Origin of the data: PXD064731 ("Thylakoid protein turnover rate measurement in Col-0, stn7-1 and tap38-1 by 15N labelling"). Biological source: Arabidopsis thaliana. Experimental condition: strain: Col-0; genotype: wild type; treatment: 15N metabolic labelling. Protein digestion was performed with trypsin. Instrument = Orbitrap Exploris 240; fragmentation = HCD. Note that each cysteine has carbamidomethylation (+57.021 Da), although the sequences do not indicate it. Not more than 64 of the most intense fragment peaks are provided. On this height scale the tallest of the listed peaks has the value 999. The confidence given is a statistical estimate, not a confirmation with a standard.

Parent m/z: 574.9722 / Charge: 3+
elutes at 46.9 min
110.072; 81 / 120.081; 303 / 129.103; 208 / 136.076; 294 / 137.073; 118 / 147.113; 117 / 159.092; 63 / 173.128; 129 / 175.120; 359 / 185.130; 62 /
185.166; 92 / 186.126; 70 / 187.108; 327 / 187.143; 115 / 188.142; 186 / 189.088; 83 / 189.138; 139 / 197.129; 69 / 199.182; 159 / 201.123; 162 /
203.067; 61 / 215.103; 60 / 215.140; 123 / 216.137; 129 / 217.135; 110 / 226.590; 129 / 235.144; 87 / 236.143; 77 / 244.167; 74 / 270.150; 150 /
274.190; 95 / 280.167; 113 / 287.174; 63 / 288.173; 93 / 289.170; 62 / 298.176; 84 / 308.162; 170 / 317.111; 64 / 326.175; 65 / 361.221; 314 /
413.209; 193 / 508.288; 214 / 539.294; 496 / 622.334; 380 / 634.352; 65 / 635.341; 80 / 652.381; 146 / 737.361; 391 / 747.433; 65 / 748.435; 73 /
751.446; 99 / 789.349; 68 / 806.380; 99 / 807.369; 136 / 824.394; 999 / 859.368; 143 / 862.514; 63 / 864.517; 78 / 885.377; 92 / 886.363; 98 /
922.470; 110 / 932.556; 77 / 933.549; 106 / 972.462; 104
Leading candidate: DVEEEKEIVLPN[-17.0265]GIR (prob. 35%)
Measured neutral mass: 1721.895 Da
Labelled peaks:
y1	175.120
y5	539.294
y5^2	270.150
y6	652.381
y7	751.446
y8	864.517
b2	215.103
b7	859.368
b8	972.462
y6-17	635.341
a2	187.108
internal LPN[-17.0265]	308.162